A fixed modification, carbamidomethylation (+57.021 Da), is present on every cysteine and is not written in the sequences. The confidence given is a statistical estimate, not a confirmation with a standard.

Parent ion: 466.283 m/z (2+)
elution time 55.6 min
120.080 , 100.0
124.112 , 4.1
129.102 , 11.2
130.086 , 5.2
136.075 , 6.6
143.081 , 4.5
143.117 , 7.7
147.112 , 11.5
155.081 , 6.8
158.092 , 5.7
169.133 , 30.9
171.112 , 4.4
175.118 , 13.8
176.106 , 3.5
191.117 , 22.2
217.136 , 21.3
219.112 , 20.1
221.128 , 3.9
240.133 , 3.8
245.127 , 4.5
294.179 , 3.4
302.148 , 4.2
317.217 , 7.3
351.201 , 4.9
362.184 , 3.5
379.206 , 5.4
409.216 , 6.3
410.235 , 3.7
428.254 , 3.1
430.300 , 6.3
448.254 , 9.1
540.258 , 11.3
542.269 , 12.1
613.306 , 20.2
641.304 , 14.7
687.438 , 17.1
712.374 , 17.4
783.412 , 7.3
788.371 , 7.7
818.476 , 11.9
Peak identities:
129.102	y1-H2O
130.086	y1-NH3
147.112	y1
217.136	a2
302.148	b3
317.217	y3
430.300	y4
687.438	y7
818.476	y8
Proposed peptides:
1. IMGTVLGIK - 0.99
Modified residues: none; Monoisotopic mass: 930.5572 Da; Cleavages seen: 6 of 8; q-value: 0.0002; Precursor neutral mass: 930.551 Da; Order taken from the database: T4-V5, G7-I8
Another precursor seems to contribute: FAVAYGFR/2 at m/z 465.74, with y1 175.118, b2 219.112, y3 379.206, y4 542.269, y5 613.306, y6 712.374, y7 783.412

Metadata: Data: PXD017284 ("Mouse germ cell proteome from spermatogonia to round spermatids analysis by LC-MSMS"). Biological source: Mus musculus. Recorded for this sample: material: male germ cells; fraction: fraction 5. Protein cleavage by trypsin. MS instrument: Q Exactive HF | fragmentation: HCD.